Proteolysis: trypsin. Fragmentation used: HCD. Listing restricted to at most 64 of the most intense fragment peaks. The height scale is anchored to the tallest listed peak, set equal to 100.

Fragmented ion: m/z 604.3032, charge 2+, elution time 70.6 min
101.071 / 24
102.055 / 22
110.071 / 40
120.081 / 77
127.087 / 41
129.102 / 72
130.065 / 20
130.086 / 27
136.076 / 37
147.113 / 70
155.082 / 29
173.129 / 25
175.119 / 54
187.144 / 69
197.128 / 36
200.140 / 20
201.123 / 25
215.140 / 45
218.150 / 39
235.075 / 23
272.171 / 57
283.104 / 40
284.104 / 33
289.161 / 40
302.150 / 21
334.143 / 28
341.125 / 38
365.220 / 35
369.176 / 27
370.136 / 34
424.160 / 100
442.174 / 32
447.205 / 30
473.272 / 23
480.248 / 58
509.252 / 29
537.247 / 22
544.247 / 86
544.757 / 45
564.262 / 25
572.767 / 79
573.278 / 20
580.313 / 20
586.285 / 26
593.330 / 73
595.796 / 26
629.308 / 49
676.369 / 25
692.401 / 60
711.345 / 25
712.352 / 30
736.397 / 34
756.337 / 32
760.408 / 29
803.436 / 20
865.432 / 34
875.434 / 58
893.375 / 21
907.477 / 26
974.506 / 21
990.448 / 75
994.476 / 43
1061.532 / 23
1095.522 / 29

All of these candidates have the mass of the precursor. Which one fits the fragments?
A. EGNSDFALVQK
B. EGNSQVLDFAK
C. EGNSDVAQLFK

Candidate B. How many b and y ions does each candidate match? 2 for A, 8 for B and 2 for C.

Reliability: near certain
Identified fragments: {"Imm-Q": 101.071, "a1": 102.055, "Imm-F": 120.081, "y1-H2O": 129.102, "y1-NH3": 130.086, "y1": 147.113, "y2-H2O": 200.140, "y2-NH3": 201.123, "y2": 218.150, "b3-H2O": 283.104, "DFA internal": 334.143, "y3": 365.220, "b4-H2O": 370.136, "y4": 480.248, "y5": 593.330, "precursor-NH3++": 595.796, "y6": 692.401, "y7-NH3": 803.436, "y8": 907.477, "b9": 990.448, "y10-NH3": 1061.532}